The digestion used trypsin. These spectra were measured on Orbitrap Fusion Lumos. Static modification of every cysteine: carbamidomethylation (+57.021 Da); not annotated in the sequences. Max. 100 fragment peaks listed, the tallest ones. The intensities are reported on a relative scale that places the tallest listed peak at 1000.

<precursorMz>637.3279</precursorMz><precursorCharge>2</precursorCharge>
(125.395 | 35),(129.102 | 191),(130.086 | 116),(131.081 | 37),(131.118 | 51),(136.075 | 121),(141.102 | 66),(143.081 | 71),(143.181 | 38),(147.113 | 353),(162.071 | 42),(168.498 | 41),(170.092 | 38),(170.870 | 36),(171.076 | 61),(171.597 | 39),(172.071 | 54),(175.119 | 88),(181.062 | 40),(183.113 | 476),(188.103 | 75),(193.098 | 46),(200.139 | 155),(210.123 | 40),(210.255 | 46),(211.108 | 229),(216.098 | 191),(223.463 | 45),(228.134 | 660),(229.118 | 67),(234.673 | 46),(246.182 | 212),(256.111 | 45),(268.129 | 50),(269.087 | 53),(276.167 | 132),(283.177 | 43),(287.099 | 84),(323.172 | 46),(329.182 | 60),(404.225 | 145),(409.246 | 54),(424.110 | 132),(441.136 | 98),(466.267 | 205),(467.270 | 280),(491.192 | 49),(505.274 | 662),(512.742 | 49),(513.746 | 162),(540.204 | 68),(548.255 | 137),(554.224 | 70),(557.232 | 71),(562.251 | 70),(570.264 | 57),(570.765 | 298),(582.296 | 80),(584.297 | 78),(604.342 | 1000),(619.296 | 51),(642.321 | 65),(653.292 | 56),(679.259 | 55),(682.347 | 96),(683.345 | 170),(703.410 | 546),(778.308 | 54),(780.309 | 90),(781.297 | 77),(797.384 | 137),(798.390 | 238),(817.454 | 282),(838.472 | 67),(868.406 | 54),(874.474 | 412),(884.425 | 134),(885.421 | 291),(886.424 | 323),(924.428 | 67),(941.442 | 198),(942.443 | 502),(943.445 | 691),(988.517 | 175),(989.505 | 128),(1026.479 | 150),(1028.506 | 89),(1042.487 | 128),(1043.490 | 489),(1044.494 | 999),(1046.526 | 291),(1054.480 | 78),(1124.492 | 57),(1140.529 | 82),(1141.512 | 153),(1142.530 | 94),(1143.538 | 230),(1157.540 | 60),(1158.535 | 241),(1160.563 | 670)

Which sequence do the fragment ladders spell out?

Precursor m/z 637.3279, charge 2+, neutral mass 1272.641 Da.

Start at 19.018 (water plus a proton) and follow the y series from the C-terminus:
y1 175.119: +156.101 = R
y2 276.167: +101.048 = T
y3 404.225: +128.058 = Q
y4 505.274: +101.049 = T
y5 604.342: +99.068 = V
y6 703.410: +99.068 = V
y7 817.454: +114.044 = N
y8 874.474: +57.020 = G
y9 989.505: +115.031 = a mass that would fit D
y10 1046.526: +57.021 = G
y11 1160.563: +114.037 = N
How far from the last y ion to MH+? 113.09 = L/I

Together the steps give LNG<115.031>GNVVTQTR, with each open stretch written as its mass. Leu and Ile weigh the same, so both are written L.

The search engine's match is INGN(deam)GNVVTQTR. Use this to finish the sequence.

N(deam) accounts for the 115.031 gap (calc. 115.027).
The whole peptide comes to 1272.642 Da, against 1272.641 measured.

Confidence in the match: confident
Assignments: 175.119 y1, 200.139 a2, 210.123 b2-H2O, 211.108 b2-NH3, 228.134 b2, 268.129 b3-NH3, 276.167 y2, 287.099 internal-NGN(deam), 329.182 internal-VTQ, 404.225 y3, 505.274 y4, 554.224 b6-NH3, 604.342 y5, 653.292 b7-NH3, 703.410 y6, 817.454 y7, 874.474 y8, 989.505 y9, 1028.506 y10-H2O, 1046.526 y10, 1143.538 y11-NH3, 1160.563 y11